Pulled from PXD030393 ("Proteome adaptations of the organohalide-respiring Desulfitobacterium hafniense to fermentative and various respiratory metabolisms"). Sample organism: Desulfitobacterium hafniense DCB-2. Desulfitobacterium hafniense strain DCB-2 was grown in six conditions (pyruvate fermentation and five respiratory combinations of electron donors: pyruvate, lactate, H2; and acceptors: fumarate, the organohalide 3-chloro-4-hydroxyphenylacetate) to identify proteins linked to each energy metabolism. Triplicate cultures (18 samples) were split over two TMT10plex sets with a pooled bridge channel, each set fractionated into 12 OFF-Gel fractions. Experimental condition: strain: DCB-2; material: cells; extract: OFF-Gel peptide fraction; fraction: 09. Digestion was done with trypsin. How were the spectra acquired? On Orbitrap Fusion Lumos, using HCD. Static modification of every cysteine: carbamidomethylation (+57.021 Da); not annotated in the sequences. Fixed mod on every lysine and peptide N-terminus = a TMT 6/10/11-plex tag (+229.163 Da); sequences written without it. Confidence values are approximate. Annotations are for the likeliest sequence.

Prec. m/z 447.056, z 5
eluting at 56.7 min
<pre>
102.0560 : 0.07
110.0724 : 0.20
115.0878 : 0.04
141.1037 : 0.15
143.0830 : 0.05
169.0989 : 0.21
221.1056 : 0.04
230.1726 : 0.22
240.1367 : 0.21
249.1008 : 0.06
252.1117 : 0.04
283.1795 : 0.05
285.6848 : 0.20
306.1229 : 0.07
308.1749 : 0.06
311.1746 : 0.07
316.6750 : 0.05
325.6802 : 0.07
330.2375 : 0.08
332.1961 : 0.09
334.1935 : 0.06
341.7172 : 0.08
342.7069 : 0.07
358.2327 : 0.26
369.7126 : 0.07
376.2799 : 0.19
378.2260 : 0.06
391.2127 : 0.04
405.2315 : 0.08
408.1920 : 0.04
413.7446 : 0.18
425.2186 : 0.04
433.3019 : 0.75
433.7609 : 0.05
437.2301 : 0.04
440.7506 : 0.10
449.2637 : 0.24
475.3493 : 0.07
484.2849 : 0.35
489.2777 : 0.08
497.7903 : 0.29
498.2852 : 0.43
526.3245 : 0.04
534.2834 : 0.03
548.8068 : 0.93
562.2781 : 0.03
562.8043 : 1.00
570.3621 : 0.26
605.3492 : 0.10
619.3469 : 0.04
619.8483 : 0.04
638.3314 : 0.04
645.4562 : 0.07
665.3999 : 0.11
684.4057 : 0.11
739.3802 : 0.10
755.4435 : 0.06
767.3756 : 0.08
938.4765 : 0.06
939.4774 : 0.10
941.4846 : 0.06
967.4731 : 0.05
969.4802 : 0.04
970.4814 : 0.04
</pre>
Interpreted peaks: 376.2799 y1; 433.3019 y2; 570.3621 y3; 285.6848 y3²⁺; 684.4057 y4; 342.7069 y4²⁺; 755.4435 y5; 378.2260 y5²⁺; 413.7446 y6²⁺; 449.2637 y7²⁺; 497.7903 y8²⁺; 332.1961 y8³⁺; 358.2327 b1; 526.3245 b3; 341.7172 b4²⁺; 433.7609 b6²⁺; 498.2852 b7²⁺; 562.8043 b8²⁺; 619.3469 b9²⁺; 334.1935 y4-NH3²⁺; 369.7126 y5-NH3²⁺; 405.2315 y6-NH3²⁺; 440.7506 y7-NH3²⁺; 665.3999 b4-NH3; 489.2777 b7-H2O²⁺; 330.2375 a1; 115.0878 int(AA-CO); 141.1037 int(PA-CO); 143.0830 int(AA); 169.0989 int(PA); 240.1367 int(PAA); 252.1117 int(NH); 311.1746 int(PAAA); 425.2186 int(PAAAN); 562.2781 int(PAAANH); 638.3314 int(PARPSE); 102.0560 immonium E; 110.0724 immonium H; 230.1726 whole tag; 619.8483 b9²⁺ iso1
Candidates:
#1 QPARPSEEIPAAANHGK: high, 99%
Matched intensity: 71%; Source protein: Polymer-forming cytoskeletal protein (Dhaf_4436, B8FVN9); Precursor neutral mass: 2230.244 Da